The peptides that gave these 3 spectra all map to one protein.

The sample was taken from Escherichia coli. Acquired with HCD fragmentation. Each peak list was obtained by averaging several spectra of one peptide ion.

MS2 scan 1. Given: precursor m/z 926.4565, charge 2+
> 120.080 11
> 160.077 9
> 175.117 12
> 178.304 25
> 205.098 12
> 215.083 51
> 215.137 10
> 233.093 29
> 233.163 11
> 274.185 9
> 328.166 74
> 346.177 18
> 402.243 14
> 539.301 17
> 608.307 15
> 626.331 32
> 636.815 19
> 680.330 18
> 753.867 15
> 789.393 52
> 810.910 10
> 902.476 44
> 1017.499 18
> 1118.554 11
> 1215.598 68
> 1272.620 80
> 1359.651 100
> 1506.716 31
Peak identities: 175.117 y1 +R, 274.185 y2 +V, 402.243 y3 +Q, 539.301 y4 +H, 626.331 y5 +S, 789.393 y6 +Y, 902.476 y7 +I, 1017.499 y8 +D, 1118.554 y9 +T, 1215.598 y10 +P, 608.307 y10^2+, 1272.620 y11 +G, 636.815 y11^2+, 1359.651 y12 +S, 680.330 y12^2+, 1506.716 y13 +F, 753.867 y13^2+, 233.093 b2 +MT, 346.177 b3 +L, 215.083 b2-H2O, 328.166 b3-H2O, 205.098 a2, 215.137 internal TL, 120.080 imm(F)
Assignment: MTLFSGPTDIYSHQVR
Confidence: confident, 99%
Alternative assignments: none in contention

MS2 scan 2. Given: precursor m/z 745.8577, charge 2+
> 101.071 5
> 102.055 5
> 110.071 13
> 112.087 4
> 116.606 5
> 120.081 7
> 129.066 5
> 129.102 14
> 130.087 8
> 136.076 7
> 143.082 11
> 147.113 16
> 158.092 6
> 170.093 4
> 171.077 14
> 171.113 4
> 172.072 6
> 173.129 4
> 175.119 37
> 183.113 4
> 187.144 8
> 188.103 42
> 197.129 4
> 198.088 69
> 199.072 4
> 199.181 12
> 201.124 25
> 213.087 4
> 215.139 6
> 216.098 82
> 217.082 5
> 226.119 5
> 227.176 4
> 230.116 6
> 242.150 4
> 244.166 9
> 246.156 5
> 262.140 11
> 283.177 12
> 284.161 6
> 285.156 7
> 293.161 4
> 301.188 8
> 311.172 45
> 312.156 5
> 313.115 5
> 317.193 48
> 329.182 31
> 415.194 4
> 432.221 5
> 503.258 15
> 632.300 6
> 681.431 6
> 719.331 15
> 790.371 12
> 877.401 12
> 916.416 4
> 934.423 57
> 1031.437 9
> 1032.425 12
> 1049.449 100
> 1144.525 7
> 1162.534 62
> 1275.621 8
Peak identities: 175.119 y1 +R, 246.156 y2 +A, 317.193 y3 +A, 432.221 y4 +D, 503.258 y5 +A, 632.300 y6 +E, 719.331 y7 +S, 790.371 y8 +A, 877.401 y9 +S, 934.423 y10 +G, 1049.449 y11 +N(+0.98), 1162.534 y12 +I, 1275.621 y13 +I, 216.098 b2 +NT, 329.182 b3 +I, 158.092 y1-NH3, 415.194 y4-NH3, 916.416 y10-H2O, 1031.437 y11-H2O, 1032.425 y11-NH3, 1144.525 y12-H2O, 198.088 b2-H2O, 199.072 b2-NH3, 311.172 b3-H2O, 312.156 b3-NH3, 188.103 a2, 301.188 a3, 143.082 internal AA, 187.144 internal TI-CO, 197.129 internal TI-H2O, 199.181 internal II-CO, 215.139 internal TI, 217.082 internal SE, 227.176 internal II, 102.055 imm(E), 112.087 imm(R-NH3)
Assignment: NTIIN(+0.98)GSASEADAAR
Confidence: confident, 99%
Alternative assignments: none in contention

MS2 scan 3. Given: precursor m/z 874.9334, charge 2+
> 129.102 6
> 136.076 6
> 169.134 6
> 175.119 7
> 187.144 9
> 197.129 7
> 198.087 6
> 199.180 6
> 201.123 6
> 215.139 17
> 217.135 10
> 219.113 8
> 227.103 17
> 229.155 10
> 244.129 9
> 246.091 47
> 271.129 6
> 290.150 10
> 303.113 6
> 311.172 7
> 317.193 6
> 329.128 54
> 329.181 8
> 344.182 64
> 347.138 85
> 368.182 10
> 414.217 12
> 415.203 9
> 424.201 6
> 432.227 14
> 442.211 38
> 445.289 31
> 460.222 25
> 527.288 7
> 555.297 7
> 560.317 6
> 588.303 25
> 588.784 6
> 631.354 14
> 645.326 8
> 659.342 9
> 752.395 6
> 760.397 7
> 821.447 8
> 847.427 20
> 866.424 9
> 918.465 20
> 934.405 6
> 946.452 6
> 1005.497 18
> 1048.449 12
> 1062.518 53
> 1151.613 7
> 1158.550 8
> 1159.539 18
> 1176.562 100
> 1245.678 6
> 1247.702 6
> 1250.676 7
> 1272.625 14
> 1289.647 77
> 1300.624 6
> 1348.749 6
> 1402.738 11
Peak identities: 445.289 y4, 560.317 y5 +D, 631.354 y6 +A, 760.397 y7 +E, 847.427 y8 +S, 918.465 y9 +A, 1005.497 y10 +S, 1062.518 y11 +G, 1176.562 y12 +N, 588.784 y12^2+, 1289.647 y13 +I, 645.326 y13^2+, 1402.738 y14 +I, 752.395 y15^2+ +T, 246.091 b2 +MN, 347.138 b3 +T, 460.222 b4 +I, 129.102 y1-H2O, 1158.550 y12-H2O, 1159.539 y12-NH3, 1272.625 y13-NH3, 329.128 b3-H2O, 442.211 b4-H2O, 555.297 b5-H2O, 432.227 a4, 866.424 p-NH3^2+, 187.144 internal TI-CO, 197.129 internal TI-H2O, 215.139 internal TI, 311.172 internal NTI-H2O, 329.181 internal NTI, 414.217 internal DAAR
Assignment: MNTIINGSASEADAARK
Confidence: confident, 99%
Alternative assignments: none in contention

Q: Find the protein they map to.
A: Stringent starvation protein A (sspA, P0ACA3).

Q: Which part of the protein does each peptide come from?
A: MTLFSGPTDIYSHQVR (11-26), MNTIINGSASEADAARK (114-130), NTIINGSASEADAAR (115-129).

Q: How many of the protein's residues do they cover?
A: 33 of 212 residues; coverage 16%.